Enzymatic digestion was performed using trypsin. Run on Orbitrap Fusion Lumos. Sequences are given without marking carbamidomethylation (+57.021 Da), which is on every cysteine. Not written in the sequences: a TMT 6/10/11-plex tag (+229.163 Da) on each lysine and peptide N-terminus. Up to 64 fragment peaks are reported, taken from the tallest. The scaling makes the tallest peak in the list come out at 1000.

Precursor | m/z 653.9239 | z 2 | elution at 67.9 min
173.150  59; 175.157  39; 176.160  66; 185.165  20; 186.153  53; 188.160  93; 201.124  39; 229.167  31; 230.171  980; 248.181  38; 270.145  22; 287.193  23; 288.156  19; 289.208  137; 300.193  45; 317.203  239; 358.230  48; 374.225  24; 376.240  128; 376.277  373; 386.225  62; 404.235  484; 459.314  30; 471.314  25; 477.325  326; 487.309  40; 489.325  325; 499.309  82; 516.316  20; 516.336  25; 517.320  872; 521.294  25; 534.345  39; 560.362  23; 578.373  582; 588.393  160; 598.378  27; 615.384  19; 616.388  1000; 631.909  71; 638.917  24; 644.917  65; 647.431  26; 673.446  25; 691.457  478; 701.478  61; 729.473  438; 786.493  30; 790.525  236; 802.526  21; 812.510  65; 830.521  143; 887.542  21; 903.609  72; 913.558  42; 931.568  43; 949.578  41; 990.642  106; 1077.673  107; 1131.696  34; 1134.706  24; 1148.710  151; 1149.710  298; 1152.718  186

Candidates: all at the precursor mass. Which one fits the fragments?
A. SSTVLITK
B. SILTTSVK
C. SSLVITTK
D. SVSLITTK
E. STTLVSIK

Answer: C
Totals of matched b and y ions: 8 for A, 4 for B, 14 for C, 10 for D and 4 for E.

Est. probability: 99%
Fragment ions: 201.124: internal SL | 230.171: intact tag | 289.208: a1 | 300.193: internal SLV | 317.203: b1 | 376.240: a2 | 376.277: y1 | 386.225: b2-H2O | 404.235: b2 | 459.314: y2-H2O | 477.325: y2 | 487.309: y7-NH3++ | 489.325: a3 | 499.309: b3-H2O | 517.320: b3 | 560.362: y3-H2O | 578.373: y3 | 588.393: a4 | 598.378: b4-H2O | 616.388: b4 | 644.917: prec-H2O++ | 673.446: y4-H2O | 691.457: y4 | 701.478: a5 | 729.473: b5 | 790.525: y5 | 802.526: a6 | 812.510: b6-H2O | 830.521: b6 | 903.609: y6 | 913.558: b7-H2O | 931.568: b7 | 990.642: y7